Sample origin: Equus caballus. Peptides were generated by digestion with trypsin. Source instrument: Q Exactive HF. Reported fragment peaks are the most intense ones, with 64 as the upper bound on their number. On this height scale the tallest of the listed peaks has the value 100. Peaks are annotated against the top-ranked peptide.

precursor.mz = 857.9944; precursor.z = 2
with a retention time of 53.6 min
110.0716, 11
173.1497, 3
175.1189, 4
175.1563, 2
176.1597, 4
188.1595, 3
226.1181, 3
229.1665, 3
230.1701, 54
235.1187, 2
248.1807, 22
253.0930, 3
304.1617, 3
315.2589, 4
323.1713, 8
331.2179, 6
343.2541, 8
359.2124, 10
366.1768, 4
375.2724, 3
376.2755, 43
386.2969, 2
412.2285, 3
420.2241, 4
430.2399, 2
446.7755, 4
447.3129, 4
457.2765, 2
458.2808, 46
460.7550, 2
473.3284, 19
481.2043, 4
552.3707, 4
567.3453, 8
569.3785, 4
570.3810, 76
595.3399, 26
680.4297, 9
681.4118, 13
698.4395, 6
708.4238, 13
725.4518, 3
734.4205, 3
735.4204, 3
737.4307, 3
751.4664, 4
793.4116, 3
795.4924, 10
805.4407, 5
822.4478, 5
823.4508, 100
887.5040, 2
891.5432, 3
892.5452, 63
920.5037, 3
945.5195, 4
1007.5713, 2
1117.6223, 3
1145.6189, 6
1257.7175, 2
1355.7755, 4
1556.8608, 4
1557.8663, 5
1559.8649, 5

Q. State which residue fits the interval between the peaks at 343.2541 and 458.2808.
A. Observed 115.0267, residue mass 115.0269, matched to aspartate (D).

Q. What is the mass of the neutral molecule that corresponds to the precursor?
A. 1713.974 Da, obtained as 2 × (m/z − 1.00728).

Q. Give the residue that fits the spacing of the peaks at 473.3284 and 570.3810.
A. Delta = 97.0526; match: proline (P) (residue mass 97.0528).

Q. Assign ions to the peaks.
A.
ion	m/z
immonium H	110.0716
internal PQ	226.1181
whole tag	230.1701
internal DH	253.0930
a1	315.2589
internal PPQ	323.1713
b1	343.2541
internal DHL	366.1768
y1	376.2755
b5 2+	412.2285
internal PPQP	420.2241
y6 2+	446.7755
b2	458.2808
b6 2+	460.7550
y2	473.3284
internal DHLD	481.2043
y3-H2O	552.3707
a3	567.3453
y3	570.3810
b3	595.3399
y4-H2O	680.4297
y4-NH3	681.4118
y4	698.4395
b4	708.4238
y5	795.4924
b5-H2O	805.4407
b5	823.4508
y6	892.5452
b6	920.5037
y7	1007.5713
a8	1117.6223
b8	1145.6189
y9	1257.7175

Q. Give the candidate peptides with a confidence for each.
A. [TMT6plex]-LDHLDPPQPPK[TMT6plex] [99%]

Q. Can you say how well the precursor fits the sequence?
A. The calculated m/z comes out at 857.9983, for an error of -4.5 ppm.

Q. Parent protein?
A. Coiled-coil domain containing 13 (CCDC13, A0A3Q2I488), residues 430 to 440.